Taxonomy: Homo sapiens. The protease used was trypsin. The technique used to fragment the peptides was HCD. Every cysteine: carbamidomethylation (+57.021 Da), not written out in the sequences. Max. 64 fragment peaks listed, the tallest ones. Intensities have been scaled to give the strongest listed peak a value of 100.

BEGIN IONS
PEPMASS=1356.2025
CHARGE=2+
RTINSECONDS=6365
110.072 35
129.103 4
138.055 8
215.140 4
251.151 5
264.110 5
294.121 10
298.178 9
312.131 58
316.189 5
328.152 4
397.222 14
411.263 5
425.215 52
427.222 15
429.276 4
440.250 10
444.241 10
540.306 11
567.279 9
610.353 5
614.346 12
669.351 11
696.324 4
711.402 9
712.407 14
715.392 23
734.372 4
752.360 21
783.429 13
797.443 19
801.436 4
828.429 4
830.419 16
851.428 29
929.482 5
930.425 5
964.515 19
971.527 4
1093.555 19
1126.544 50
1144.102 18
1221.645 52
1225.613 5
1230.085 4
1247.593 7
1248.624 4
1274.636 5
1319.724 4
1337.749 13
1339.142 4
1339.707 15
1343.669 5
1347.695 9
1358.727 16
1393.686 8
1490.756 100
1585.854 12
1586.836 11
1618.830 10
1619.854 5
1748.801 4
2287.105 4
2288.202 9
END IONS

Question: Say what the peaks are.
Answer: y5+ at 567.28; y6+ +E at 696.32; y8+ +SF at 930.43; y10+ +PV at 1126.54; y11+ +V at 1225.61; y14+ +PPA at 1490.76; y21++ at 1144.10; b3+ +SSH at 312.13; b4+ +L at 425.22; b7+ +PTE at 752.36; b8+ +V at 851.43; b9+ +I at 964.52; b10+ +E at 1093.56; b11+ +K at 1221.65; b15+ at 1585.85; y1-H2O+ at 129.10; y18-H2O++ at 971.53; b3-H2O+ at 294.12; b24-NH3++ at 1274.64; a4+ at 397.22; precursor-NH3++ at 1347.70; int HL at 251.15; int PTE at 328.15; int PTEV at 427.22; int PTEVI at 540.31; int PTEVIE at 669.35; imm. H at 110.07

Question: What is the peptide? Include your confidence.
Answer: SSHLPTEVIEKPPAVPVSFEFSDAK
Confidence: 99%